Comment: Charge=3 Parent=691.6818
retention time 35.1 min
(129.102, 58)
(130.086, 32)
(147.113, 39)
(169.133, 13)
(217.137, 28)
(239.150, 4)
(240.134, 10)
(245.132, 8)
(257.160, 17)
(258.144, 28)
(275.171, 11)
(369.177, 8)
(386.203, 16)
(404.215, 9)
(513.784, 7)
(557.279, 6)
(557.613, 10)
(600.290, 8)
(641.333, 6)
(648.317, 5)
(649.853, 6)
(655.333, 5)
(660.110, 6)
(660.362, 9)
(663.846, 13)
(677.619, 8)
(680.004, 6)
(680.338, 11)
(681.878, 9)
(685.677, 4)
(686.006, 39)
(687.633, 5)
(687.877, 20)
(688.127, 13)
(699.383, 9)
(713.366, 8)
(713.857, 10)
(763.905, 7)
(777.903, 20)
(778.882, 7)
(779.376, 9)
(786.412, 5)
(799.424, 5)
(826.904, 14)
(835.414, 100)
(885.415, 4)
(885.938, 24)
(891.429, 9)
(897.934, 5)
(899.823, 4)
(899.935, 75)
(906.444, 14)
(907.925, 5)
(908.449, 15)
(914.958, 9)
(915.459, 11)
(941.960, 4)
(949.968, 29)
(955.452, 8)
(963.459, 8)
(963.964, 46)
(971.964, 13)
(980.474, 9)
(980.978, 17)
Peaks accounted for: [(147.113, "y1"), (275.171, "y2"), (404.215, "y3"), (680.338, "y11²⁺"), (914.958, "y15²⁺"), (980.474, "y16²⁺"), (245.132, "b2"), (513.784, "b9²⁺"), (663.846, "b11²⁺"), (777.903, "b13²⁺"), (835.414, "b14²⁺"), (899.935, "b15²⁺"), (963.964, "b16²⁺"), (129.102, "y1-H2O"), (130.086, "y1-NH3"), (257.160, "y2-H2O"), (258.144, "y2-NH3"), (386.203, "y3-H2O"), (906.444, "y15-NH3²⁺"), (971.964, "y16-NH3²⁺"), (655.333, "b11-NH3²⁺"), (826.904, "b14-NH3²⁺"), (891.429, "b15-NH3²⁺"), (955.452, "b16-NH3²⁺"), (217.137, "a2"), (685.677, "precursor-H2O³⁺"), (686.006, "precursor-NH3³⁺"), (915.459, "y15²⁺ 13C"), (980.978, "y16²⁺ 13C")]
Best match: IMNAQRVGRYHVEDEQK
Posterior probability: 99%
Modifications: none | Formula: C87H141N29O28S | Calculated mass: 2072.0222 Da | Protein match: Zinc finger CCHC domain-containing protein 8 homolog (LOC113491755, A0A7E5V8V2) | Residues: 285-301 | Precursor neutral mass: 2072.024 Da | Residues whose order the peaks leave open: N3-R6, V7-R9, Y10-H11, V12-E13

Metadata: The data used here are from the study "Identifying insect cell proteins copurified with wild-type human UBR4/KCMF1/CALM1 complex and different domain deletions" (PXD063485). The sample was prepared from Trichoplusia ni. Experimental condition: strain: High Five cells; material: purified recombinant human UBR4/KCMF1/CALM1 complex with copurified insect proteins; extract: HisTrap affinity and size-exclusion purification. The digest was prepared with trypsin. The instrument in this experiment was Orbitrap Exploris 480; ions were fragmented by HCD.